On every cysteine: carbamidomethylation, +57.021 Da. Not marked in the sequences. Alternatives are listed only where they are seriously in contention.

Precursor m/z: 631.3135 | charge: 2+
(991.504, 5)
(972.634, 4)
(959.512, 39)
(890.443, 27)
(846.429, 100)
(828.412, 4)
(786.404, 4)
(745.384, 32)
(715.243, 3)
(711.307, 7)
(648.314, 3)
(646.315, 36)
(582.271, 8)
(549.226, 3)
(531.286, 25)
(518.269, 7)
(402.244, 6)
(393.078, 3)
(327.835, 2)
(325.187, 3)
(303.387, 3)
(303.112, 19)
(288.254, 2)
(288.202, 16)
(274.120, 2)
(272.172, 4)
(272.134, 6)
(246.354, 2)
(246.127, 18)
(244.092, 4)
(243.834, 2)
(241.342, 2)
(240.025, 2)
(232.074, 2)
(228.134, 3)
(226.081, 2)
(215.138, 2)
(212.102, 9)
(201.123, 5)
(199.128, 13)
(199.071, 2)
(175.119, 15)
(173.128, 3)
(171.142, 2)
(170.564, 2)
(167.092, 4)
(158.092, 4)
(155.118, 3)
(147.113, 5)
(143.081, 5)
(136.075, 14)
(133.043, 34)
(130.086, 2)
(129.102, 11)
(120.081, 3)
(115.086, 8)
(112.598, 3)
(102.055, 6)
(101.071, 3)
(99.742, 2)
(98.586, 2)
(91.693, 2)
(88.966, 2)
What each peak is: 175.119 y1 | 402.244 y3 | 531.286 y4 | 646.315 y5 | 745.384 y6 | 846.429 y7 | 959.512 y8 | 143.081 b2 | 303.112 b3 | 158.092 y1-NH3 | 272.134 y2-NH3 | 828.412 y7-H2O | 115.086 a2 | 173.128 internal-TV-CO | 201.123 internal-TV | 215.138 internal-LT | 228.134 internal-LN | 232.074 internal-AC | 246.127 internal-CL-CO | 274.120 internal-CL | 102.055 imm(E) | 133.043 imm(C(cam))
Proposed peptide: AACLTVDELNR (0.99)
Modified residues: only the fixed ones
Chemical formula: C51H88N16O19S
Theoretical neutral mass: 1260.6132 Da
Precursor mass error: -0.6 ppm
Explained intensity: 65%
Bond coverage: 8 of 10
Protein match: Sorting nexin, putative (A0A3Q0KSM7)
Organism: Schistosoma mansoni

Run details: The sample was obtained from Schistosoma mansoni. Experimental condition: material: esophageal fragment of adult worm; time: adult, 45 days after mouse infection. The peptides result from digestion with trypsin. The instrument used was Q Exactive HF.